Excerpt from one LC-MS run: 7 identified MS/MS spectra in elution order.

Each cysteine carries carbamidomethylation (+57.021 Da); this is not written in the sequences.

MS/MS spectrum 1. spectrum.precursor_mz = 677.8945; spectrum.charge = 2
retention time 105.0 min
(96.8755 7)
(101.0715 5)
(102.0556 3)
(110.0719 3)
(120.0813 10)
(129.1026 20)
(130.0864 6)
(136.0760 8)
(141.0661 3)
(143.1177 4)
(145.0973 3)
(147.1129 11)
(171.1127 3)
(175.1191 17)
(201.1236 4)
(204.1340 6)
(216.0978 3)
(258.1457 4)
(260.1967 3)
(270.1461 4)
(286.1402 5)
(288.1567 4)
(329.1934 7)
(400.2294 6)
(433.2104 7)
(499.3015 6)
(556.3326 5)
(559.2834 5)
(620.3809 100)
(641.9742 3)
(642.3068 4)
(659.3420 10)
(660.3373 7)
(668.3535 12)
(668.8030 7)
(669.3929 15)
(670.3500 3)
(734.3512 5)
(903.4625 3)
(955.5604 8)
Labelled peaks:
m/z 620.3809: y11²⁺
m/z 175.1191: y1
m/z 955.5604: y9
m/z 400.2294: b3
m/z 556.3326: y10²⁺
m/z 143.1177: int GL-CO
m/z 102.0556: imm. E
m/z 171.1127: int GL
Possible peptides:
  DKRPETGLLGLR, fairly high, 90%
Precursor error: +1.2 ppm
Share of listed intensity explained: 42%
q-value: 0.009
Precursor neutral mass: 1353.774 Da

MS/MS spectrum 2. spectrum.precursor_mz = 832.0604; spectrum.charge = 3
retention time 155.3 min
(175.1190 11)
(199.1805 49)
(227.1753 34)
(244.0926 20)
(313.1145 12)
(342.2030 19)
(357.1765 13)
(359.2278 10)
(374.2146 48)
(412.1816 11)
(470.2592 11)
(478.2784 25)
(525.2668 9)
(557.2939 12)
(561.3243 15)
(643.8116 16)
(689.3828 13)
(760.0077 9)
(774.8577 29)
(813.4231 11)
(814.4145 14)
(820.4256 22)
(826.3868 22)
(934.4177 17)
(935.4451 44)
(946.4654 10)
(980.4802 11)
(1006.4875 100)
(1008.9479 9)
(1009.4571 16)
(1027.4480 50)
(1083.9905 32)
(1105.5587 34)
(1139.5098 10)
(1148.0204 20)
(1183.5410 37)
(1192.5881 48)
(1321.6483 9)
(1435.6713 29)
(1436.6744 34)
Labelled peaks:
m/z 1027.4480: y18²⁺
m/z 1183.5410: y21²⁺
m/z 1083.9905: y19²⁺
m/z 774.8577: y13²⁺
m/z 478.2784: y4
m/z 826.3868: prec-NH3³⁺
m/z 1148.0204: y20²⁺
m/z 244.0926: int GEG
m/z 934.4177: y16²⁺
m/z 1009.4571: b18²⁺+i
m/z 643.8116: y11²⁺
m/z 814.4145: b8-NH3
m/z 357.1765: int LGEG
m/z 175.1190: y1
m/z 813.4231: b8-H2O
m/z 1139.5098: y20-NH3²⁺
m/z 946.4654: b9
m/z 1008.9479: b18²⁺
Possible peptides:
  KAQLGEGFDFDRETYGSDGVFR, fairly high, 90%
Precursor error: +1.3 ppm
Share of listed intensity explained: 38%
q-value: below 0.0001
Precursor neutral mass: 2493.159 Da
Probably co-isolated: ILDQSVADMQSDLVK/2 at m/z 831.43, with b2 227.1753, b3 342.2030, b4 470.2592, b5 557.2939, y5 561.3243, y6 689.3828, y7 820.4256, y8 935.4451, y9 1006.4875, y10 1105.5587, y11 1192.5881, y13 1435.6713

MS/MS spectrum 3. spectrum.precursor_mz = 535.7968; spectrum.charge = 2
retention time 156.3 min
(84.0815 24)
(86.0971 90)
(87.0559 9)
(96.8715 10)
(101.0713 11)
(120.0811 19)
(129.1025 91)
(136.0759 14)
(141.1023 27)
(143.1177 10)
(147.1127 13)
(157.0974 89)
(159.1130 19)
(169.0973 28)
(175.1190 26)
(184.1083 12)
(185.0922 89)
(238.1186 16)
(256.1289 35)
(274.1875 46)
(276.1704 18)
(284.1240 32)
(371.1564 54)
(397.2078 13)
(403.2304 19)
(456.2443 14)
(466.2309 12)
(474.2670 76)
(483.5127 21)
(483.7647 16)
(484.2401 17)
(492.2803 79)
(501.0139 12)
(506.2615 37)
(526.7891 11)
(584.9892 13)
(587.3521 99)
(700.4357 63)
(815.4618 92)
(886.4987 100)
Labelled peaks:
m/z 886.4987: y8
m/z 587.3521: y5
m/z 815.4618: y7
m/z 86.0971: imm. L/I
m/z 157.0974: a2
m/z 185.0922: b2
m/z 492.2803: y9²⁺
m/z 474.2670: y4
m/z 700.4357: y6
m/z 371.1564: b4
m/z 274.1875: y2
m/z 256.1289: b3
m/z 284.1240: int PAD
m/z 169.0973: int PA
m/z 141.1023: int PA-CO
m/z 175.1190: y1
m/z 403.2304: y3
m/z 484.2401: b5
m/z 483.7647: y9-NH3²⁺
m/z 238.1186: b3-H2O
m/z 456.2443: a5
m/z 397.2078: int PADL
m/z 466.2309: b5-H2O
m/z 526.7891: prec-H2O²⁺
Possible peptides:
  SPADLLAEVR, high, 99%
Precursor error: +2.1 ppm
Share of listed intensity explained: 78%
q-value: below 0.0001
Precursor neutral mass: 1069.579 Da

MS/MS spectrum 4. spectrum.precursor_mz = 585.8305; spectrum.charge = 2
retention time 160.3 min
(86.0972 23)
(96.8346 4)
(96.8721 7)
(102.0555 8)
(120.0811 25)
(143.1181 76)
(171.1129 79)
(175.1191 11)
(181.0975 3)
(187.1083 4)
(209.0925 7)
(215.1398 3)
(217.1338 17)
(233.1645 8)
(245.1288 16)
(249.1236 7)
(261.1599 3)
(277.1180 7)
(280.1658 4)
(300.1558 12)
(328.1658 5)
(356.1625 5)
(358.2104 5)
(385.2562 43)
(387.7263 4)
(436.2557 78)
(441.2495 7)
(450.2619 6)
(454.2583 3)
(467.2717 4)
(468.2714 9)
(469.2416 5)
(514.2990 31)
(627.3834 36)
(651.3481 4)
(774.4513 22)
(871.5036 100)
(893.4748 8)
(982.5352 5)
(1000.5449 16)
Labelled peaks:
m/z 871.5036: y7
m/z 171.1129: b2
m/z 436.2557: y7²⁺
m/z 143.1181: a2
m/z 385.2562: y3
m/z 627.3834: y5
m/z 514.2990: y4
m/z 120.0811: imm. F
m/z 86.0972: imm. L/I
m/z 774.4513: y6
m/z 217.1338: int PF-CO
m/z 1000.5449: y8
m/z 245.1288: int PF
m/z 300.1558: b3
m/z 175.1191: y1
m/z 102.0555: imm. E
m/z 233.1645: int FL-CO
m/z 358.2104: int PFL
m/z 982.5352: y8-H2O
m/z 387.7263: y6²⁺
m/z 261.1599: int FL
Possible peptides:
  AVEPFLEPLR, high, 99%
Precursor error: +1.7 ppm
Share of listed intensity explained: 86%
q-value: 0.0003
Precursor neutral mass: 1169.646 Da

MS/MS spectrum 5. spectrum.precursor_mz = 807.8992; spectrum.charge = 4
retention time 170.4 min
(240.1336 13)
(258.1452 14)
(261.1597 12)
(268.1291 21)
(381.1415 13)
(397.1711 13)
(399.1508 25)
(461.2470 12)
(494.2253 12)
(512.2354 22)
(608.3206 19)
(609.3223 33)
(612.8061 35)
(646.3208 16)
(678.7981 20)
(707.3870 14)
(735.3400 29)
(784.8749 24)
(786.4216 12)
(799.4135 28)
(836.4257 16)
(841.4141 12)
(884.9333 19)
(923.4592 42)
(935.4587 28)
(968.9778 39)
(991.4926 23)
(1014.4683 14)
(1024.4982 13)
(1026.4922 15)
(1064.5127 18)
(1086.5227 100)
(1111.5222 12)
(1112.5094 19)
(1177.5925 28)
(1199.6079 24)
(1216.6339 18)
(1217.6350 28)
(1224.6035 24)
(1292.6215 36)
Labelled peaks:
m/z 968.9778: y19²⁺
m/z 1292.6215: b13
m/z 735.3400: y14²⁺
m/z 1177.5925: b12
m/z 784.8749: y15²⁺
m/z 678.7981: y13²⁺
m/z 884.9333: y17²⁺
m/z 1064.5127: b11
m/z 646.3208: y19³⁺
m/z 1026.4922: y20²⁺
m/z 258.1452: b3
m/z 240.1336: b3-H2O
m/z 841.4141: y16²⁺
Possible peptides:
  SAVANAEHNLGLDPASLVISSASADM(+15.99)GPSM(+15.99)KR, fairly high, 90%
Precursor error: +3.9 ppm
Share of listed intensity explained: 31%
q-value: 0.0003
Precursor neutral mass: 3227.568 Da

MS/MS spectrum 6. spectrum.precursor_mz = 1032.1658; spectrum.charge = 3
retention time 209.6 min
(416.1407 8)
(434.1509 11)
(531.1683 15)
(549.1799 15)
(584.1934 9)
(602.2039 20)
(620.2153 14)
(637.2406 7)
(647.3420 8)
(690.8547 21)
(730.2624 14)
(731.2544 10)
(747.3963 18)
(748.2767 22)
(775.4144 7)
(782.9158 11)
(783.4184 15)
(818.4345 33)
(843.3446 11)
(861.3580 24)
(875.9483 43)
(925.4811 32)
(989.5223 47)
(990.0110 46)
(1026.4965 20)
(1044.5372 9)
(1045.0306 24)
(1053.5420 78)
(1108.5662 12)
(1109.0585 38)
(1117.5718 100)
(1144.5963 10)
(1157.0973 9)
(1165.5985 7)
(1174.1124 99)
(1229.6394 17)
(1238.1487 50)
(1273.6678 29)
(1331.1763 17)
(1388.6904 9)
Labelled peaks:
m/z 1117.5718: y19²⁺
m/z 1174.1124: y20²⁺
m/z 1053.5420: y18²⁺
m/z 1238.1487: y21²⁺
m/z 989.5223: y17²⁺
m/z 875.9483: y15²⁺
m/z 1109.0585: y19-NH3²⁺
m/z 818.4345: y14²⁺
m/z 925.4811: y16²⁺
m/z 1273.6678: y22²⁺
m/z 861.3580: b9
m/z 1045.0306: y18-NH3²⁺
m/z 748.2767: b8
m/z 690.8547: y11²⁺
m/z 1026.4965: prec-NH3³⁺
m/z 602.2039: b7-H2O
m/z 747.3963: y12²⁺
m/z 1229.6394: y21-NH3²⁺
m/z 1331.1763: y23²⁺
m/z 549.1799: b6
m/z 783.4184: y13²⁺+i
m/z 531.1683: b6-H2O
m/z 730.2624: b8-H2O
m/z 620.2153: b7
m/z 1108.5662: y19-H2O²⁺
m/z 782.9158: y13²⁺
m/z 843.3446: b9-H2O
m/z 434.1509: b5
m/z 731.2544: b8-NH3
m/z 1388.6904: y24²⁺
m/z 1044.5372: y18-H2O²⁺
m/z 647.3420: y10²⁺
m/z 416.1407: b5-H2O
m/z 775.4144: y6
m/z 1165.5985: y20-NH3²⁺
Possible peptides:
  SGSSDDAQLQQQVDAALSSQFRPEFLNR, high, 99%
Precursor error: +0.1 ppm
Share of listed intensity explained: 92%
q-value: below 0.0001
Precursor neutral mass: 3093.476 Da

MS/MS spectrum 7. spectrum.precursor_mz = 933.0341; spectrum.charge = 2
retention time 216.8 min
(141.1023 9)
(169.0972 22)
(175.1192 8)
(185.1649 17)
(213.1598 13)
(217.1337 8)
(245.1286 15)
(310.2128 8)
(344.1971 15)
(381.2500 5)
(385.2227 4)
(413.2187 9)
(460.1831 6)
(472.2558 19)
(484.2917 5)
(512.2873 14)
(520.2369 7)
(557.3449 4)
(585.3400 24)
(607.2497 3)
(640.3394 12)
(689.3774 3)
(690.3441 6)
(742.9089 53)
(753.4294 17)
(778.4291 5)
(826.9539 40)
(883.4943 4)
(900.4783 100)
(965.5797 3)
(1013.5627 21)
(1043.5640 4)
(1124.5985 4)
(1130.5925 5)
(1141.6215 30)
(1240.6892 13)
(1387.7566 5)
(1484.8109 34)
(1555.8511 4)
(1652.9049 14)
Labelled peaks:
m/z 900.4783: y8
m/z 742.9089: y13²⁺
m/z 826.9539: y15²⁺
m/z 1484.8109: y13
m/z 1141.6215: y10
m/z 585.3400: int PFVQI
m/z 169.0972: int PA
m/z 1013.5627: y9
m/z 472.2558: int PFVQ
m/z 185.1649: a2
m/z 344.1971: int PFV
m/z 245.1286: int PF
m/z 512.2873: int PAPFV
m/z 1652.9049: y15
m/z 1240.6892: y11
m/z 213.1598: b2
m/z 413.2187: int PAPF
m/z 141.1023: int PA-CO
m/z 175.1192: y1
m/z 310.2128: b3
m/z 217.1337: int PF-CO
m/z 520.2369: y4
m/z 690.3441: y6
m/z 778.4291: y14²⁺
m/z 1387.7566: y12
m/z 381.2500: b4
m/z 1124.5985: y10-NH3
m/z 1555.8511: y14
m/z 883.4943: y16²⁺
m/z 965.5797: b9
Possible peptides:
  VIPAPFVQIPLGITEDR, high, 99%
Precursor error: +4.2 ppm
Share of listed intensity explained: 89%
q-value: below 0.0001
Precursor neutral mass: 1864.054 Da

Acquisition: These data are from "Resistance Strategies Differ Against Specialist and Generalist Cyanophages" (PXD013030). Sample conditions: organism: Synechococcus; treatment: cyanophage infection. The peptides result from digestion with trypsin. Run on Q Exactive, fragmented with HCD.